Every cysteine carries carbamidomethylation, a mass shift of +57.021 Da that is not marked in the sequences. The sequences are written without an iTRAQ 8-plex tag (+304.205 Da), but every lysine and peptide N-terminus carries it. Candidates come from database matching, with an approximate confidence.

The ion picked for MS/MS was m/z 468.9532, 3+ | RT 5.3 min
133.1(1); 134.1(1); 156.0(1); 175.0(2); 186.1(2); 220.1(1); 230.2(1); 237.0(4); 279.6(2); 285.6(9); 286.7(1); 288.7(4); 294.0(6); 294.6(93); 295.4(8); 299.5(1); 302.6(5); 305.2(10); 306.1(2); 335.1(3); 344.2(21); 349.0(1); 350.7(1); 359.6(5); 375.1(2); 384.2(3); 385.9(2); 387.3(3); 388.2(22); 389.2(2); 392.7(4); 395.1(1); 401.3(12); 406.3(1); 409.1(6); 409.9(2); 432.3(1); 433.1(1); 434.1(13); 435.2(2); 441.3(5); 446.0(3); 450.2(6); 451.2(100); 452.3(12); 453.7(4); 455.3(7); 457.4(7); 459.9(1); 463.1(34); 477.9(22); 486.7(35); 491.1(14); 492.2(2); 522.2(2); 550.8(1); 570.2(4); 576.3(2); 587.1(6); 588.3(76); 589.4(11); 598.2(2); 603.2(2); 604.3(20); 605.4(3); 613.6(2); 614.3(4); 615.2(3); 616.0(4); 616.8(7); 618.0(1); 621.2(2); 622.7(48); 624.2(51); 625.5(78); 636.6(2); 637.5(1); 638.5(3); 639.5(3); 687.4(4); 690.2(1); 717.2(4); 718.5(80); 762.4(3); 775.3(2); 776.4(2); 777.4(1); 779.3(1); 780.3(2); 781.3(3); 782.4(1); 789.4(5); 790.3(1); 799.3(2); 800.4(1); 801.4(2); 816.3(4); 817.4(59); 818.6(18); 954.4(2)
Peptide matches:
  EGINVHK [99%]
Mods: only the fixed ones | Elemental formula: C48[13C]14H105N17[15N]2O17 | Monoisotopic mass: 1403.8346 Da | Mass error: +2.2 ppm | Matched intensity: 48% | Bond coverage: 6 of 6 | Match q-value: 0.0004 | Protein's organism: Saccharomyces cerevisiae | Measured neutral mass: 1403.838 Da | Order not shown by the fragments: none
Fragment annotation: y2^2 = 294.6, y3^2 = 344.2, b4^2 = 359.6, y4^2 = 401.3, y1 = 451.2, y1 M+1 = 452.3, b6^2 = 477.9, y6^2 = 486.7, b2 = 491.1, b2 M+1 = 492.2, y2 = 588.3, y2 M+1 = 589.4, b3 = 604.3, b3 M+1 = 605.4, y3 = 687.4, b5 = 817.4, b5 M+1 = 818.6

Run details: Species: Saccharomyces cerevisiae. Digestion of the proteins employed trypsin. Peptide fragmentation: CID. The fragment scans are low resolution (about ±0.5 m/z).